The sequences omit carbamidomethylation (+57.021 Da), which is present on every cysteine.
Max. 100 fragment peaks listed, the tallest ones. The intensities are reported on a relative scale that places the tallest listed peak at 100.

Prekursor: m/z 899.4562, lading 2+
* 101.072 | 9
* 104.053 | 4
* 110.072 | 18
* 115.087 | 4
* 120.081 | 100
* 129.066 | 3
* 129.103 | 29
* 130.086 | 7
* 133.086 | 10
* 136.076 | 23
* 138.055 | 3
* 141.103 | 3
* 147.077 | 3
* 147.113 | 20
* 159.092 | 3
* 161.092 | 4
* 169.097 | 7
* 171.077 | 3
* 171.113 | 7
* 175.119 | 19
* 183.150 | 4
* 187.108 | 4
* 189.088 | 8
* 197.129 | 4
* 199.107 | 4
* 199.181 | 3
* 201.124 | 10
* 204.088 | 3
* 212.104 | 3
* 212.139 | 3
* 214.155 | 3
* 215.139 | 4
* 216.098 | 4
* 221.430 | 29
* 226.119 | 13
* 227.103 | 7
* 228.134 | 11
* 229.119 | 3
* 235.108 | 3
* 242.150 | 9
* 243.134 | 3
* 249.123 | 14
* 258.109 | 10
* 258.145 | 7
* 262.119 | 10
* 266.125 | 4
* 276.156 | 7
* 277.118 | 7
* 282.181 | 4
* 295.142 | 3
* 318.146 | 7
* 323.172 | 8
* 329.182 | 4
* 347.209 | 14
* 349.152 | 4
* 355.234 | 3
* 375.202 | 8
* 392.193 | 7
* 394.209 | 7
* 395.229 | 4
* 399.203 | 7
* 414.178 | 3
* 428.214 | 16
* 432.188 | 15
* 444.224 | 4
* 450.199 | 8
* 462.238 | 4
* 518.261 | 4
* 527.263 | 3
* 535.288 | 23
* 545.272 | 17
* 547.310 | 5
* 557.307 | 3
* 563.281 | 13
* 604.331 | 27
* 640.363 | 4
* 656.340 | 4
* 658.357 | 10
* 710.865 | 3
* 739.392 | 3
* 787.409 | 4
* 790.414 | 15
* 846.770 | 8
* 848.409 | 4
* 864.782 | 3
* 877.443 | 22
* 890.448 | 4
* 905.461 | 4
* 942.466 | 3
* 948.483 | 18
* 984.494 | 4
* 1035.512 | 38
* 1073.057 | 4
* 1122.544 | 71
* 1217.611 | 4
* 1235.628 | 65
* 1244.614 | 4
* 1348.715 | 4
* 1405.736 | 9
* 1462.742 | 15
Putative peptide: TSFGGILSSASWGGTIEK - confident, 99%
Modifications: none
Elemental formula: C80H124N20O27
Theoretical neutral mass: 1796.8945 Da
Precursor error: +1.9 ppm
From protein: Neurobeachin-like protein 1 (NBEAL1, Q6ZS30)
Residues: 741-758
Species: Homo sapiens
Precursor neutral mass: 1796.898 Da
Residues whose order the peaks leave open: T1-S2, F3-G4, G14-I16
Fragment matches: {"immonium F": 120.081, "y(1)-H2O": 129.103, "y(1)-NH3": 130.086, "y(1)": 147.113, "immonium W": 159.092, "a(2)": 161.092, "b(2)-H2O": 171.077, "internal GI": 171.113, "b(2)": 189.088, "internal TI-H2O": 197.129, "internal LS": 201.124, "internal TI": 215.139, "internal GGT": 216.098, "internal GGI": 228.134, "internal SF": 235.108, "internal IE": 243.134, "y(2)-H2O": 258.145, "internal FGG": 262.119, "y(2)": 276.156, "b(3)-H2O": 318.146, "internal GGTI": 329.182, "internal SFGG": 349.152, "internal FGGI": 375.202, "b(5)-H2O": 432.188, "b(5)": 450.199, "y(10)++": 518.261, "a(6)": 535.288, "b(6)-H2O": 545.272, "y(5)": 547.310, "b(6)": 563.281, "y(6)": 604.331, "b(7)-H2O": 658.357, "y(7)": 790.414, "y(8)": 877.443, "precursor-H2O++": 890.448, "y(9)": 948.483, "y(10)": 1035.512, "y(11)": 1122.544, "y(12)-H2O": 1217.611, "y(12)": 1235.628, "y(13)": 1348.715, "y(14)": 1405.736}

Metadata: The sample was prepared from Homo sapiens. Recorded for this sample: material: kidney tissue; method: LC-MS/MS, Q Exactive HF. Enzymatic digestion was performed using trypsin. Frag. method: HCD.